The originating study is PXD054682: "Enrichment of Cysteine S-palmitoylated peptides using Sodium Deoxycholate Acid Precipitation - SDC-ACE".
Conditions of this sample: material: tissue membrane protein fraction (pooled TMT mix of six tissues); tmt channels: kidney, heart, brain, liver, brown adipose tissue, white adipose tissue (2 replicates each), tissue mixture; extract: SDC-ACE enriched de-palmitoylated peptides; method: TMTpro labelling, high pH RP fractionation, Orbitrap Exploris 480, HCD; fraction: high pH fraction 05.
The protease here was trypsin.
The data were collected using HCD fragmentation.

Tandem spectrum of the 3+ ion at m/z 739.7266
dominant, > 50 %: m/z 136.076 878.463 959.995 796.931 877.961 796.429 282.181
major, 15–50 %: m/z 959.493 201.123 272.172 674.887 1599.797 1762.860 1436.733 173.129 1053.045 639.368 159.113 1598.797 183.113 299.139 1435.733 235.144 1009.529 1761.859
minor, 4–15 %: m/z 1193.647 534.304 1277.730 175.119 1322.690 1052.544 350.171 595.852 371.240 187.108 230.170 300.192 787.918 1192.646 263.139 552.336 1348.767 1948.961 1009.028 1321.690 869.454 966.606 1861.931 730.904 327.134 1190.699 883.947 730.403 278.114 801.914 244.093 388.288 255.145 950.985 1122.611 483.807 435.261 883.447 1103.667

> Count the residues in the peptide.
16 residues long.

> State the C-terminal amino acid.
Arginine, symbol R.

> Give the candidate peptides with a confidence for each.
ISVYYNEASSHK(+304.21)YVPR 99%

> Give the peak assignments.
136.08  Imm-Y
159.11  internal-SV-CO
173.13  a(2)+
175.12  y(1)+
183.11  b(2)-H2O+
187.11  internal-SV
201.12  b(2)+
235.14  internal-VY-CO
244.09  internal-NE
255.15  y(2)-NH3+
263.14  internal-VY
272.17  y(2)+
278.11  internal-YN
282.18  b(3)-H2O+
299.14  internal-YY-CO
300.19  b(3)+
327.13  internal-YY
350.17  internal-SVY
371.24  y(3)+
483.81  y(5)++
534.30  y(4)+
552.34  y(6)++
595.85  y(7)++
639.37  y(8)++
674.89  y(9)++
730.40  y(10)-H2O++
730.90  y(10)-H2O++ isotope
787.92  y(11)-NH3++
796.43  y(11)++
796.93  y(11)++ isotope
869.45  y(12)-NH3++
877.96  y(12)++
878.46  y(12)++ isotope
950.99  y(13)-NH3++
959.49  y(13)++
960.00  y(13)++ isotope
966.61  y(5)+
1009.03  y(14)++
1009.53  y(14)++ isotope
1052.54  y(15)++
1053.05  y(15)++ isotope
1103.67  y(6)+
1190.70  y(7)+
1277.73  y(8)+
1348.77  y(9)+

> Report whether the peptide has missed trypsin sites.
No cut occurred after K12, so the count is 1.

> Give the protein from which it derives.
Tubulin beta-3 chain (Tubb3, Q9ERD7, Mus musculus), residues 47 to 62.

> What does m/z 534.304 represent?
The signal at m/z 534.304 is annotated y(4)+: the last 4 residues (YVPR), charge 1+.